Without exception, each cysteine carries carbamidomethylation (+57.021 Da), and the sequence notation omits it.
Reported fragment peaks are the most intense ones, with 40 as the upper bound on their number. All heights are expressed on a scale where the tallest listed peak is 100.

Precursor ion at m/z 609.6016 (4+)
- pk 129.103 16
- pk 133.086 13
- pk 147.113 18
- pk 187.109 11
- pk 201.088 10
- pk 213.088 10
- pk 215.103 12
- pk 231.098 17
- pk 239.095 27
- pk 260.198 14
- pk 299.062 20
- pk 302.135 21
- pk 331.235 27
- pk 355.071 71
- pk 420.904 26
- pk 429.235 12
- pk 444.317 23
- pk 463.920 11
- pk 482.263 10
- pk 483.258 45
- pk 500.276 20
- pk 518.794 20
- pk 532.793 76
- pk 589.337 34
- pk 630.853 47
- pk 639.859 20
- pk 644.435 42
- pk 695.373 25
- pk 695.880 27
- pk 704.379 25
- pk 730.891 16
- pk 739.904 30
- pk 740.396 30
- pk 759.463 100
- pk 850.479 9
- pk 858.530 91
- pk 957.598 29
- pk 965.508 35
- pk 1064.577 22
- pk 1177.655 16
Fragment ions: y1 +K (147.113); y2 +I (260.198); y3 +A (331.235); y4 +L (444.317); y6 +SI (644.435); y7 +D (759.463); y8 +V (858.530); y9 +V (957.598); b8 (850.479); b9 +D (965.508); b9++ (483.258); b10 +V (1064.577); b10++ (532.793); b11 +L (1177.655); b11++ (589.337); b12++ +T (639.859); b13++ +E (704.379); b14++ +A (739.904); y1-H2O (129.103); b12-H2O++ (630.853); b13-H2O++ (695.373); b14-H2O++ (730.891); internal DV-CO (187.109); internal AE (201.088); internal TE-H2O (213.088); internal DV (215.103); internal TE (231.098); internal TEA (302.135); internal DVLT (429.235); b13-H2O++ isotope (695.880)
Best hit: TKVHAELADVLTEAVVDSILAIK
Confidence: very strong
PTMs: none | Elemental formula: C109H187N27O35 | Mass error: +3.7 ppm | Explained intensity: 78% | Backbone bonds with an ion: 14 of 22 | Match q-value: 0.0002 | Protein: T-complex protein 1 subunit zeta (CCT6A, P40227) | Protein positions: 158-180 | Observed mass: 2434.377 Da | Order not fixed by the main ion series: T1-A8, S18-I19

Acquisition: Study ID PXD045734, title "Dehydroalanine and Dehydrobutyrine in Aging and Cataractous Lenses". The sample under study is from Homo sapiens. Experimental condition: material: lens fiber cells; extract: urea-insoluble fraction; lens region: outer nucleus. Protease: trypsin. Instrument and fragmentation method: Q Exactive, HCD.